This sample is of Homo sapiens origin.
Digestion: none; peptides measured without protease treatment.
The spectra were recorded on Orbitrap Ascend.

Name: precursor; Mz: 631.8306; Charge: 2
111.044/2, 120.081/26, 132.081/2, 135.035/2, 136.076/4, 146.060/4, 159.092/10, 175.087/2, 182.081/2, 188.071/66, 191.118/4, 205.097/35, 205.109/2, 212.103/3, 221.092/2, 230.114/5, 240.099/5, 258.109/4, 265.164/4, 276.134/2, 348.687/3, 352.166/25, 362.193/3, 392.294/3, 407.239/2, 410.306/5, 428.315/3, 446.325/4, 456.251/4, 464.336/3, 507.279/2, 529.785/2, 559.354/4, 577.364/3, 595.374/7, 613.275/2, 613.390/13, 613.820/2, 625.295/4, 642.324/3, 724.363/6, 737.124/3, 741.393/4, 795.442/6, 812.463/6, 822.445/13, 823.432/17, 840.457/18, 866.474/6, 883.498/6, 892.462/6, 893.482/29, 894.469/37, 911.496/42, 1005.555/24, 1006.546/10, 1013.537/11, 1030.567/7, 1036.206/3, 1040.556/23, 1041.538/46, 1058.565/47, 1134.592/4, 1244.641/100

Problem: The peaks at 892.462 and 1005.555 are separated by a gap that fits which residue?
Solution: The gap comes to 113.093. The residue that fits is leucine or isoleucine (L/I), residue mass 113.084.

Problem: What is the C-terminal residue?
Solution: The residue is tryptophan (W).

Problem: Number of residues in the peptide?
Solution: 10 residues.

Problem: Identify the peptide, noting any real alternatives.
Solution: QELDRVVAFW
Confidence in the match: confident
Next best: n/a

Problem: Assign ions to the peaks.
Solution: 120.081 immonium F, 159.092 immonium W, 205.097 y1, 230.114 a2, 240.099 b2-H2O, 258.109 b2, 352.166 y2, 362.193 b6-H2O++, 456.251 b8++, 529.785 b9++, 625.295 b5-NH3, 642.324 b5, 724.363 b6-NH3, 741.393 b6, 812.463 a7, 822.445 b7-H2O, 823.432 b7-NH3, 840.457 b7, 883.498 a8, 892.462 y7, 893.482 b8-H2O, 894.469 b8-NH3, 911.496 b8, 1005.555 y8, 1030.567 a9, 1040.556 b9-H2O, 1041.538 b9-NH3, 1058.565 b9, 1134.592 y9

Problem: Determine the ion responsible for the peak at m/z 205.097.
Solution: Assignment for m/z 205.097: y1, i.e. the last residue (W), charge 1+.

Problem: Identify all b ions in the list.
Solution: b2, b5, b6, b7, b8 and b9.

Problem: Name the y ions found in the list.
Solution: y1, y2, y7, y8 and y9.

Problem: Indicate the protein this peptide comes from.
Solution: N-acylglucosamine 2-epimerase (RENBP, P51606), residues 27 to 36.